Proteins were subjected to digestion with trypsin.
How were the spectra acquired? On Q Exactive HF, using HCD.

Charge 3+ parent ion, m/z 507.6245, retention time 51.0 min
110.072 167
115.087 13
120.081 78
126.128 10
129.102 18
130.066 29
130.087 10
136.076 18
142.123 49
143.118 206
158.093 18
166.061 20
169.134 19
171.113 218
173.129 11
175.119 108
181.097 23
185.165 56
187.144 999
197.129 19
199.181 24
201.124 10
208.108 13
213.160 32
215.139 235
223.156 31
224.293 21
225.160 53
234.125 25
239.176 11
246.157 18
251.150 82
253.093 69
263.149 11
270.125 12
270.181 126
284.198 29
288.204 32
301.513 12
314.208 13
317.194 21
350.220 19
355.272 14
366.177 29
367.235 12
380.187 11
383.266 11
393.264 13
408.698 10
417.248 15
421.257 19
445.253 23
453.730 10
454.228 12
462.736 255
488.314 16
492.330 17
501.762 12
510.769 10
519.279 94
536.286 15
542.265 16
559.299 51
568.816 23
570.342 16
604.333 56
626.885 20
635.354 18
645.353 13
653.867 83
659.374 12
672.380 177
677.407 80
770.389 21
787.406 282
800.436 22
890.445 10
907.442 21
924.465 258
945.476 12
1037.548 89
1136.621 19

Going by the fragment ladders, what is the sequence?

From precursor m/z 507.6245 and charge 3+, the neutral mass comes to 1519.852 Da.

y series read C-terminus first; origin at water plus a proton (19.018):
y1 175.119: +156.101 = R
y2 246.157: +71.038 = A
y3 317.194: +71.037 = A
y4 445.253: +128.059 = Q
y5 559.299: +114.046 = N
y6 672.380: +113.081 = L/I
y7 787.406: +115.026 = D
y8 924.465: +137.059 = H
y9 1037.548: +113.083 = L/I
y10 1136.621: +99.073 = V
Whole peptide (MH+) minus the last y ion: 384.24 = a gap (residues unknown)

The b-ion series, read from the N-terminus, with a start of 1.007 (one proton):
b2 215.139: +214.132 = maybe L/I + T; order not shown
b3 314.208: +99.069 = V

From b 314.208, y 1136.621 and the neutral mass: 71.04 = A

These steps get as far as [gap 214.132]VAVLHDLNQAAR, leaving the gaps open. Any L could be I.

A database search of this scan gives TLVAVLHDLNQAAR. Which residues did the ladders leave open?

TL weighs 214.132, for the gap of 214.132.
Its calculated mass is 1519.847 Da, and the precursor gives 1519.852.

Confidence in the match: high
What each peak is:
175.119	y1
246.157	y2
317.194	y3
445.253	y4
559.299	y5
672.380	y6
787.406	y7
924.465	y8
462.736	y8^2+
1037.548	y9
519.279	y9^2+
1136.621	y10
568.816	y10^2+
604.333	y11^2+
653.867	y12^2+
215.139	b2
314.208	b3
158.093	y1-NH3
542.265	y5-NH3
907.442	y8-NH3
453.730	y8-H2O^2+
454.228	y8-NH3^2+
510.769	y9-NH3^2+
645.353	y12-NH3^2+
197.129	b2-H2O
367.235	b4-H2O
187.144	a2
143.118	internal VA-CO
171.113	internal VA
185.165	internal LV-CO
213.160	internal LV
223.156	internal LH-CO
251.150	internal LH
253.093	internal HD
270.181	internal VAV
284.198	internal LVA
350.220	internal VLH
366.177	internal LHD
383.266	internal LVAV
421.257	internal AVLH
110.072	Imm-H